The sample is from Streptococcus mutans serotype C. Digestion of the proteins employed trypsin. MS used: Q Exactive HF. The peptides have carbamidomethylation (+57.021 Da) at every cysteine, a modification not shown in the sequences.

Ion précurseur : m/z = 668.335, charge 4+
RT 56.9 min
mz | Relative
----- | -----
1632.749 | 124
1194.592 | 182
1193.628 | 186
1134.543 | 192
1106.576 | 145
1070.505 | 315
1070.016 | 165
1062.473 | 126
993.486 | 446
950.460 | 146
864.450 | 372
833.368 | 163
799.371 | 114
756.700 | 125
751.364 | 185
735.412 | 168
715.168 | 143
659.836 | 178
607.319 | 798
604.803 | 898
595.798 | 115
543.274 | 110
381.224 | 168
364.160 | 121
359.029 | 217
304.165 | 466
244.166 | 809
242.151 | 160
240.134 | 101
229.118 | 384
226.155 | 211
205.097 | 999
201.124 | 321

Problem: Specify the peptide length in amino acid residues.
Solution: A total of 23 residues.

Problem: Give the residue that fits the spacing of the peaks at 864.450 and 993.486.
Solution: The distance between the peaks is 129.036, which fits the residue mass of glutamate (E), 129.043.

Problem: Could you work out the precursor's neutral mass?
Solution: 2669.311 Da, calculated as (m/z − 1.00728) × 4.

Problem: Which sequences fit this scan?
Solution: FGVVEFDNDRNAISIEEKPEHPK
How sure: 99%

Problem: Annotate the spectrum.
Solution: 201.124 [internal IS]; 205.097 [b2]; 226.155 [y2-H2O]; 229.118 [internal VE]; 244.166 [y2]; 304.165 [b3]; 364.160 [internal PEH]; 381.224 [y3]; 607.319 [y5]; 735.412 [y6]; 756.700 [y19 3+]; 864.450 [y7]; 993.486 [y8]; 1070.016 [y18 2+]; 1106.576 [y9]; 1134.543 [y19 2+]; 1193.628 [y10]

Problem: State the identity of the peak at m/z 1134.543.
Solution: For m/z 1134.543, the assignment is y19 2+: the last 19 residues (EFDNDRNAISIEEKPEHPK), charge 2+.

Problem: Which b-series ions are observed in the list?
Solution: b2 and b3.

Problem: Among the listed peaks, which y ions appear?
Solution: y2, y3, y5, y6, y7, y8, y9, y10, y18 and y19.

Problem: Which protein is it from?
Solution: Glucose-1-phosphate thymidylyltransferase (rmlA, P95778), residues 143 to 165.